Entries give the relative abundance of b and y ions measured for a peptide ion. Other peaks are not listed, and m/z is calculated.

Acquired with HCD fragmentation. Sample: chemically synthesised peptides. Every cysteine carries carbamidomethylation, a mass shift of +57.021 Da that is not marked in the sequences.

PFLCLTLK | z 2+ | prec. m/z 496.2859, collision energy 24
mass:147.11; intensity:210; label:y1
mass:245.13; intensity:564; label:b2
mass:260.20; intensity:98; label:y2
mass:358.21; intensity:104; label:b3
mass:634.36; intensity:295; label:y5
mass:732.37; intensity:87; label:b6
mass:747.44; intensity:1000; label:y6
mass:845.46; intensity:58; label:b7
mass:894.51; intensity:664; label:y7

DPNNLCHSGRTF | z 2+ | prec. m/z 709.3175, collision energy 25
mass:166.09; intensity:5; label:y1
mass:213.09; intensity:7; label:b2
mass:441.17; intensity:34; label:b4
mass:480.26; intensity:33; label:y4
mass:489.23; intensity:7; label:y8++
mass:546.26; intensity:29; label:y9++
mass:554.26; intensity:46; label:b5
mass:567.29; intensity:50; label:y5
mass:576.25; intensity:41; label:b10++
mass:603.28; intensity:103; label:y10++
mass:626.78; intensity:44; label:b11++
mass:651.80; intensity:1000; label:y11++
mass:704.35; intensity:60; label:y6
mass:714.29; intensity:29; label:b6
mass:851.35; intensity:19; label:b7
mass:864.38; intensity:98; label:y7
mass:938.38; intensity:10; label:b8
mass:977.46; intensity:31; label:y8
mass:1091.51; intensity:23; label:y9
mass:1205.55; intensity:6; label:y10

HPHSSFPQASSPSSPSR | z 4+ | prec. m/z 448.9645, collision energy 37
mass:175.12; intensity:390; label:y1
mass:180.11; intensity:184; label:y3++
mass:235.12; intensity:706; label:b2
mass:315.66; intensity:266; label:y6++
mass:347.16; intensity:346; label:b6++
mass:359.20; intensity:645; label:y3
mass:395.69; intensity:347; label:b7++
mass:446.24; intensity:592; label:y4
mass:459.21; intensity:160; label:b4
mass:459.71; intensity:186; label:b8++
mass:533.27; intensity:926; label:y5
mass:546.24; intensity:221; label:b5
mass:630.32; intensity:1000; label:y6
mass:693.31; intensity:752; label:b6
mass:717.35; intensity:251; label:y7

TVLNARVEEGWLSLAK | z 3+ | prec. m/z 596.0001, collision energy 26
mass:147.11; intensity:6; label:y1
mass:201.12; intensity:160; label:b2
mass:218.15; intensity:16; label:y2
mass:314.21; intensity:7; label:b3
mass:331.23; intensity:5; label:y3
mass:418.27; intensity:18; label:y4
mass:531.35; intensity:17; label:y5
mass:644.36; intensity:17; label:y11++
mass:679.88; intensity:37; label:y12++
mass:717.43; intensity:4; label:y6
mass:736.90; intensity:201; label:y13++
mass:774.45; intensity:17; label:y7
mass:784.93; intensity:23; label:b14++
mass:793.44; intensity:1000; label:y14++
mass:842.97; intensity:36; label:y15++
mass:903.49; intensity:16; label:y8

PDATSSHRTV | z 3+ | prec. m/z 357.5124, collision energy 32
mass:110.07; intensity:439; label:immonium H
mass:213.09; intensity:359; label:b2
mass:219.13; intensity:76; label:y2
mass:256.65; intensity:340; label:y4++
mass:284.12; intensity:263; label:b3
mass:300.17; intensity:121; label:y5++
mass:343.68; intensity:318; label:y6++
mass:375.24; intensity:409; label:y3
mass:394.21; intensity:182; label:y7++
mass:512.29; intensity:927; label:y4
mass:599.33; intensity:668; label:y5
mass:686.36; intensity:1000; label:y6
mass:787.41; intensity:571; label:y7